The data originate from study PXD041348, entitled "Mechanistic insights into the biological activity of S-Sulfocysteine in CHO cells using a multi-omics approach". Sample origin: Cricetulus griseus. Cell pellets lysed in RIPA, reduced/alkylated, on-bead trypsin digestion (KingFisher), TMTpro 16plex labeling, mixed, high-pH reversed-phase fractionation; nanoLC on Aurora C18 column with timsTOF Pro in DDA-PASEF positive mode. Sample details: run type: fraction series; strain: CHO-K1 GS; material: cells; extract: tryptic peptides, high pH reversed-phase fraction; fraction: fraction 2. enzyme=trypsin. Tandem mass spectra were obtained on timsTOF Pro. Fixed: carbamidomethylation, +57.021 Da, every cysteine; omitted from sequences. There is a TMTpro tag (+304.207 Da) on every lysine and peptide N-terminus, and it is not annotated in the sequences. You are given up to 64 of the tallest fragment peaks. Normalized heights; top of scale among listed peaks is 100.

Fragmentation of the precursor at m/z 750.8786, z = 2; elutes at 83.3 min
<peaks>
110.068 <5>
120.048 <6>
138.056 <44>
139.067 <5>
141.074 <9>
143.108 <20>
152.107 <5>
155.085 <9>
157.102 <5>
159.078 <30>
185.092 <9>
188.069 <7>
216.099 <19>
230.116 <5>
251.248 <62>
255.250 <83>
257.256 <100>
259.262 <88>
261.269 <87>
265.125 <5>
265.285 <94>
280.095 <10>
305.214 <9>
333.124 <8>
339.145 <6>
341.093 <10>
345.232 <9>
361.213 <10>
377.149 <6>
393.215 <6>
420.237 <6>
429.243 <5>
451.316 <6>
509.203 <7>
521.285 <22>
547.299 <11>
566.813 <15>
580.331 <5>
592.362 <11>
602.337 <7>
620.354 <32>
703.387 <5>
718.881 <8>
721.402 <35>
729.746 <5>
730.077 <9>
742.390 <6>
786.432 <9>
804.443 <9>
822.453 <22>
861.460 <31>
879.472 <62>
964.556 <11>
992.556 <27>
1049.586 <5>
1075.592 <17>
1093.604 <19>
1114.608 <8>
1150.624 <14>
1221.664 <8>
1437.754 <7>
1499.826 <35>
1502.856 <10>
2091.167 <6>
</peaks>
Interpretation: DTVTTGLTGAM[+15.9949]N (secure)
Modified residues: oxidation on M11; Chemical formula: C55[13C]7H106N14[15N]2O24S; Monoisotopic mass: 1499.7462 Da; Intensity explained: 32%; Backbone bonds with an ion: 10 of 11; From protein: Perilipin-4 (Plin4, A0A3L7HKZ8); Organism: Cricetulus griseus
Peak assignments:
280.095	y2+
509.203	y5+
420.237	b1+
521.285	b2+
620.354	b3+
721.402	b4+
822.453	b5+
879.472	b6+
992.556	b7+
1093.604	b8+
1150.624	b9+
1221.664	b10+
216.099	y2-CH4SO+
333.124	y3-H2O+
602.337	b3-H2O+
703.387	b4-H2O+
804.443	b5-H2O+
861.460	b6-H2O+
1075.592	b8-H2O+
592.362	a3+
964.556	a7+
718.881	precursor-CH4SO++
377.149	TGAM[+15.9949] internal
305.214	intact tag